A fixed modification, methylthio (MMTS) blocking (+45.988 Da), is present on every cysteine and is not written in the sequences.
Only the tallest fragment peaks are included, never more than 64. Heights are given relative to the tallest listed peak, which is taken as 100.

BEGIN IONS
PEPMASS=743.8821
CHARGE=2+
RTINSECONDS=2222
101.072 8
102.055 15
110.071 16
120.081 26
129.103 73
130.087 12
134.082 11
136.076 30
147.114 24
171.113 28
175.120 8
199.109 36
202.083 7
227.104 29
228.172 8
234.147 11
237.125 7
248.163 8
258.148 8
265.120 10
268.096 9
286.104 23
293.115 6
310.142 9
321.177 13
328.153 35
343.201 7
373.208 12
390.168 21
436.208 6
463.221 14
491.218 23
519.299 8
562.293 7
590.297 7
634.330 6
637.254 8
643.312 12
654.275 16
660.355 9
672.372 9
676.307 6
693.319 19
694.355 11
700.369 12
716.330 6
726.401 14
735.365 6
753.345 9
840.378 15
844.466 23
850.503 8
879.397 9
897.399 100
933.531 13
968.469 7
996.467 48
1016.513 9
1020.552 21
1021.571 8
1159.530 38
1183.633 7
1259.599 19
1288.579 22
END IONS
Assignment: VKDQGDPIDMLQK (high)
Calculated mass: 1485.7497 Da; Mass error: -0.1 ppm; Bond coverage: 8 of 12; Protein match: ATP-dependent bile acid permease (YBT1, P32386); Species: Saccharomyces cerevisiae; Observed mass: 1485.750 Da; Residues whose order the peaks leave open: G5-D6, P7-I8, M10-Q12
Annotated peaks:
| m/z | ion |
|---|---|
| 147.114 | y1 |
| 519.299 | y4 |
| 634.330 | y5 |
| 844.466 | y7 |
| 1016.513 | y9 |
| 1259.599 | y11 |
| 694.355 | y12^2 |
| 228.172 | b2 |
| 343.201 | b3 |
| 643.312 | b6 |
| 968.469 | b9 |
| 129.103 | y1-H2O |
| 130.087 | y1-NH3 |
| 258.148 | y2-NH3 |
| 735.365 | parent-NH3^2 |
| 101.072 | imm Q |

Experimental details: Sample origin: Saccharomyces cerevisiae. Recorded for this sample: material: mitochondria; method: Orbitrap Exploris 480, DDA positive mode. Protease for the digest: trypsin.